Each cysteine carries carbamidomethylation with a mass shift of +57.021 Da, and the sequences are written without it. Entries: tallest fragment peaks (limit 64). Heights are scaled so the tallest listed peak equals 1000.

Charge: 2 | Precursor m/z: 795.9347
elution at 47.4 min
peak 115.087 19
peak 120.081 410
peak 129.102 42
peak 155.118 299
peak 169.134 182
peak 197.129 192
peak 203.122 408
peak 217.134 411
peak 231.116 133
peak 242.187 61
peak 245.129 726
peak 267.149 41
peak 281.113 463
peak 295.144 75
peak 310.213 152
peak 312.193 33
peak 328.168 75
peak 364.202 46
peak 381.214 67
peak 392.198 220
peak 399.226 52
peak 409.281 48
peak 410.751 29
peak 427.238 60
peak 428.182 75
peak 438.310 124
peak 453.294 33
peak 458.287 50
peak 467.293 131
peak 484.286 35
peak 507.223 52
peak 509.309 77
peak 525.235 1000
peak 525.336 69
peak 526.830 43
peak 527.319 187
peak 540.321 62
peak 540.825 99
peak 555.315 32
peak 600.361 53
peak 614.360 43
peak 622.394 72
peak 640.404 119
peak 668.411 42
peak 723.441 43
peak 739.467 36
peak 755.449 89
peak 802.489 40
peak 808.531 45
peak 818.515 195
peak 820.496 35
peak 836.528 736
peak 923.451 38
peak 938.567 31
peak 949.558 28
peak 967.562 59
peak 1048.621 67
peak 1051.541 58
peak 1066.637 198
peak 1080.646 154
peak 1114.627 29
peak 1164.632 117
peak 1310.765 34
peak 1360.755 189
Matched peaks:
m/z 281.11: y2 +FD
m/z 428.18: y3 +F
m/z 525.24: y4 +P
m/z 923.45: y8
m/z 1051.54: y9 +K
m/z 1164.63: y10 +L
m/z 1360.76: y12 +PV
m/z 231.12: b2 +VM
m/z 328.17: b3 +P
m/z 427.24: b4 +V
m/z 540.32: b5 +L
m/z 668.41: b6 +K
m/z 755.45: b7 +S
m/z 1066.64: b10 +PTI
m/z 1310.77: b12 +PF
m/z 507.22: y4-H2O
m/z 1048.62: b10-H2O
m/z 203.12: a2
m/z 169.13: int PV-CO
m/z 197.13: int PV
m/z 217.13: int PF-CO
m/z 242.19: int LK
m/z 245.13: int PF
m/z 267.15: int FF-CO
m/z 295.14: int FF
m/z 310.21: int PVL
m/z 312.19: int PTI
m/z 392.20: int PFF
m/z 399.23: int SPTI
m/z 438.31: int PVLK
m/z 525.34: int PVLKS
m/z 622.39: int PVLKSP
m/z 120.08: immonium F
Peptide: VMPVLKSPTIPFFD, probability 99%
Mods: none; Chemical formula: C77H119N15O19S; Mass error: +1.3 ppm; Bonds covered: 9 of 13; Taxon: Homo sapiens

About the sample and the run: Origin (species): Homo sapiens. The study asks whether peptides from dietary cow's milk proteins pass into human breast milk. Breast milk from mothers drinking a cup of bovine milk daily was compared, in blinded assays, with milk from mothers on a strict dairy-free diet, using LC-MS/MS peptide identification alongside Western blot and ELISA. Note that fragmentation was by HCD.